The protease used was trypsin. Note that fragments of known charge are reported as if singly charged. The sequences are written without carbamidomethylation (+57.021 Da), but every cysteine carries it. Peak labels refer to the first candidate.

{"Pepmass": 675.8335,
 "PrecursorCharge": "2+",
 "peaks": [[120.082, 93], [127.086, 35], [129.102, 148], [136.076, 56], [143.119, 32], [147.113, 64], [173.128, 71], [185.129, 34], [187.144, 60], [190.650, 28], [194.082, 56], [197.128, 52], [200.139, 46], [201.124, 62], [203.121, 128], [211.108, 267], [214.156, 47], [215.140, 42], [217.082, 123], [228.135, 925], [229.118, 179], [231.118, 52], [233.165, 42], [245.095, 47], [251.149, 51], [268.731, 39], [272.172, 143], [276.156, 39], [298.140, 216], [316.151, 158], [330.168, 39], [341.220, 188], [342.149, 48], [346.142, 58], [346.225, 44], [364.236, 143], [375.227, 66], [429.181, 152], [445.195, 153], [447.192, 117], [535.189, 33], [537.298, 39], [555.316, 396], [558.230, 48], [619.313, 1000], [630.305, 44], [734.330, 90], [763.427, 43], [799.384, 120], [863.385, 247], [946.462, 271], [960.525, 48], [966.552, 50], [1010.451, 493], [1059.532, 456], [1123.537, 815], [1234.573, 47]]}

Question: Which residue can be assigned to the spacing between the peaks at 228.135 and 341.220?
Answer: The separation is 113.085, consistent with leucine or isoleucine (L/I) at residue mass 113.084.

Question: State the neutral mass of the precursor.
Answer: The value is 1349.652 Da, the product of (m/z − 1.00728) and 2.

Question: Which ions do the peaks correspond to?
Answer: 147.113 y1, 276.156 y2, 375.227 y3, 619.313 y5, 863.385 y7, 1010.451 y8, 1123.537 y9, 228.135 b2, 341.220 b3, 129.102 y1-H2O, 555.316 y5-CH4SO, 799.384 y7-CH4SO, 1059.532 y9-CH4SO, 1234.573 y10-NH3, 211.108 b2-NH3, 200.139 a2, 201.124 internal VE-CO, 229.118 internal VE, 245.095 internal PM(ox), 120.082 F immonium

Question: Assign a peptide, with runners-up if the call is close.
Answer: VQLFEDPM(ox)VEK (99%)

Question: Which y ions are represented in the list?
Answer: y1, y2, y3, y5, y7, y8 and y9.

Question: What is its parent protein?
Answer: CDK-activating kinase assembly factor MAT1 (LOC118279375, A0A2H1WTW5, Spodoptera frugiperda), residues 60 to 70 (not unique: other genes encoding it, 1).

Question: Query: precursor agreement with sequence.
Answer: The error is -0.9 ppm relative to the theoretical m/z of 675.8341.